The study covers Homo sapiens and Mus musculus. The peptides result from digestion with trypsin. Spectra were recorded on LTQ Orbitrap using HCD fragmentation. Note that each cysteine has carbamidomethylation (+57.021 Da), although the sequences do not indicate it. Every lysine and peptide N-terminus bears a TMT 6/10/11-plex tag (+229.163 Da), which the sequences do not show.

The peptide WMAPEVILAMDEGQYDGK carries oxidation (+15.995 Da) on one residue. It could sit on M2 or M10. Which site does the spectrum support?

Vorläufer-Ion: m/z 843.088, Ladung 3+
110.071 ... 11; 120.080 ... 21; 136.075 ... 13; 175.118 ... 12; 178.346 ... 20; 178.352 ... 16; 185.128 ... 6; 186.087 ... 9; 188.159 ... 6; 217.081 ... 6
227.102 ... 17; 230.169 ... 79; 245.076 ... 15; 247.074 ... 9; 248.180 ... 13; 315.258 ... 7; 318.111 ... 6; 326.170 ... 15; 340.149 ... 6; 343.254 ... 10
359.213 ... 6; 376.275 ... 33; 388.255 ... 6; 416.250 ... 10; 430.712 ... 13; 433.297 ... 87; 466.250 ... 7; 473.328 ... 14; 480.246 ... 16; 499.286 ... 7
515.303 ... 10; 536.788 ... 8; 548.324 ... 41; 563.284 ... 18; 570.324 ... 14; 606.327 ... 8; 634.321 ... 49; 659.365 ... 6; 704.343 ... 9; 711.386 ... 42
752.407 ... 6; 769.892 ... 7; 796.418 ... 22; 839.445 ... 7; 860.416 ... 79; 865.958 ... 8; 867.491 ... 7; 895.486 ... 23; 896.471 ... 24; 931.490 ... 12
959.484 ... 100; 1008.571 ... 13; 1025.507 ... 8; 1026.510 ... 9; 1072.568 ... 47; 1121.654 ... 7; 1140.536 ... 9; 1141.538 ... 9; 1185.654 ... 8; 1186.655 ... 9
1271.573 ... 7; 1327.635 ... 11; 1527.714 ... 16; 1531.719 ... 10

Fits M2, not M10: b3 at 634.321, b5 at 860.416 and b6 at 959.484. The answer is M2, corresponding to WM(+15.99)APEVILAMDEGQYDGK.

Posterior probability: 98%
Peak annotations: 136.075 [imm. Y], 185.128 [internal LA], 186.087 [internal GQ], 217.081 [internal DE-CO], 227.102 [internal PE], 230.169 [cleaved tag], 245.076 [internal DE], 247.074 [internal MD], 318.111 [internal AMD], 326.170 [internal PEV], 376.275 [y1], 388.255 [a1], 416.250 [b1], 433.297 [y2], 499.286 [b2-CH4SO], 548.324 [y3], 563.284 [b2], 570.324 [b3-CH4SO], 606.327 [a3], 634.321 [b3], 711.386 [y4], 796.418 [b5-CH4SO], 839.445 [y5], 860.416 [b5], 895.486 [b6-CH4SO], 896.471 [y6], 931.490 [a6], 959.484 [b6], 1008.571 [b7-CH4SO], 1025.507 [y7], 1026.510 [y7 isotope], 1072.568 [b7], 1121.654 [b8-CH4SO], 1140.536 [y8], 1141.538 [y8 isotope], 1185.654 [b8], 1186.655 [b8 isotope], 1271.573 [y9]